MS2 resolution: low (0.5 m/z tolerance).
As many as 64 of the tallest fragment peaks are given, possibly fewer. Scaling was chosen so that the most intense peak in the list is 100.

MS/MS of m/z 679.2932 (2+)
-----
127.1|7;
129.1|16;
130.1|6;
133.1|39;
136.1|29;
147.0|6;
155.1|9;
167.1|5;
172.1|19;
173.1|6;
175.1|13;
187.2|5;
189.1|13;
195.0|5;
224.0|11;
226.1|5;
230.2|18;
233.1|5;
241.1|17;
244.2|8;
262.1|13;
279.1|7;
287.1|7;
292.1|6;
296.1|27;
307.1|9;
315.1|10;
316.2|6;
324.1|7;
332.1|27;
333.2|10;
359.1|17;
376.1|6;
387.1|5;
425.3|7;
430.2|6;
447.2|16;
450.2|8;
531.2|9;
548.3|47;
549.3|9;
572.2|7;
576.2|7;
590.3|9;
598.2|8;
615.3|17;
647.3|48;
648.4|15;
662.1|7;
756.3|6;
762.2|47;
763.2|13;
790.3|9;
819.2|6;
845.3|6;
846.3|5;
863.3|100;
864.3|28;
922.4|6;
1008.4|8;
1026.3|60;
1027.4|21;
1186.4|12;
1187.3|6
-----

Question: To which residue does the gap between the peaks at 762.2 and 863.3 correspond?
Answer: Delta = 101.1; match: threonine (T) (residue mass 101.0).

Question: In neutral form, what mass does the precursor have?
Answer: By the relation M = (m/z − 1.00728) × 2, M is 1356.572 Da.

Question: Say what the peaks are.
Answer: 175.1 [y1+ +R] | 262.1 [y2+ +S] | 447.2 [y4+ +NA] | 548.3 [y5+ +T] | 647.3 [y6+ +V] | 324.1 [y6++] | 762.2 [y7+ +D] | 863.3 [y8+ +T] | 1026.3 [y9+ +Y] | 1186.4 [y10+ +C(+57.02)] | 172.1 [b2+ +GN] | 332.1 [b3+ +C(+57.02)] | 244.2 [y2-H2O+] | 430.2 [y4-NH3+] | 531.2 [y5-NH3+] | 845.3 [y8-H2O+] | 155.1 [b2-NH3+] | 136.1 [Y immonium] | 549.3 [y5+ isotope] | 648.4 [y6+ isotope] | 763.2 [y7+ isotope] | 864.3 [y8+ isotope] | 1027.4 [y9+ isotope] | 1187.3 [y10+ isotope]

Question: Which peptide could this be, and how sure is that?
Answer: {"GNC(+57.02)YTDVTNASR": "almost certain"}

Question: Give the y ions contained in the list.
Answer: y1, y2, y4, y5, y6, y7, y8, y9 and y10.